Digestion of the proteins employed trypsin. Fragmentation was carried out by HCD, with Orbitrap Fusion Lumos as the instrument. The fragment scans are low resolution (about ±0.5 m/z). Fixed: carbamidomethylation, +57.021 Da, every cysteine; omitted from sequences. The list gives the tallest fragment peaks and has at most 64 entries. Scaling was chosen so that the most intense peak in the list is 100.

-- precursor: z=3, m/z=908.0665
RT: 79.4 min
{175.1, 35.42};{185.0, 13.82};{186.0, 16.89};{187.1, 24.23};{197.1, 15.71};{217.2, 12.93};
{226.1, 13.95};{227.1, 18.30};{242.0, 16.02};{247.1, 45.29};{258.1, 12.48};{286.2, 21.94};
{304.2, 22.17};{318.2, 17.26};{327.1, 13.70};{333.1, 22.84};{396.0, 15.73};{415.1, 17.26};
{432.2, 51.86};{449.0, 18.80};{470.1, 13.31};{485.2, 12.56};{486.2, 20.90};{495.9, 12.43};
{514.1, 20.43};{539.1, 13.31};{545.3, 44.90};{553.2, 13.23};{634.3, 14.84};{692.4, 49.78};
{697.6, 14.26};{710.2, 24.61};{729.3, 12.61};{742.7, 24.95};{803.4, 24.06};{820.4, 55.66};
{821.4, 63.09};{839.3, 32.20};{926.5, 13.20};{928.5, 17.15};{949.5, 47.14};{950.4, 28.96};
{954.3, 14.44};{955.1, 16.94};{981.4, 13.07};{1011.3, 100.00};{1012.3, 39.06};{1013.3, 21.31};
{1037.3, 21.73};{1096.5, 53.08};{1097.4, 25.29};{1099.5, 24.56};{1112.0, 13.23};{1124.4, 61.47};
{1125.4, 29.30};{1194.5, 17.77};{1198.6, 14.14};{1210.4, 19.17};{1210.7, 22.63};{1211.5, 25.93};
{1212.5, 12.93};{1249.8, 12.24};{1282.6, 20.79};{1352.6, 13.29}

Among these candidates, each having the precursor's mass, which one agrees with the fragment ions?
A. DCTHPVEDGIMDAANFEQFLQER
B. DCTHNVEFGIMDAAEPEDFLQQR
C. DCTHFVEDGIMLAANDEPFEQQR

A (DCTHPVEDGIMDAANFEQFLQER).

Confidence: 99%
Peak annotations: 1011.3: b9, 821.4: b7-18, 1124.4: b10, 820.4: y6, 1096.5: y8, 432.2: y3, 692.4: y5, 949.5: y7, 545.3: y4, 1012.3: b9 13C, 175.1: y1, 839.3: b7, 1125.4: b10 13C, 950.4: y7 13C, 1097.4: y8 13C, 710.2: b6, 803.4: y6-17, 304.2: y2, 486.2: a4, 514.1: b4, 415.1: y3-17, 954.3: b8, 1352.6: y11, 258.1: b2-18 or b4^2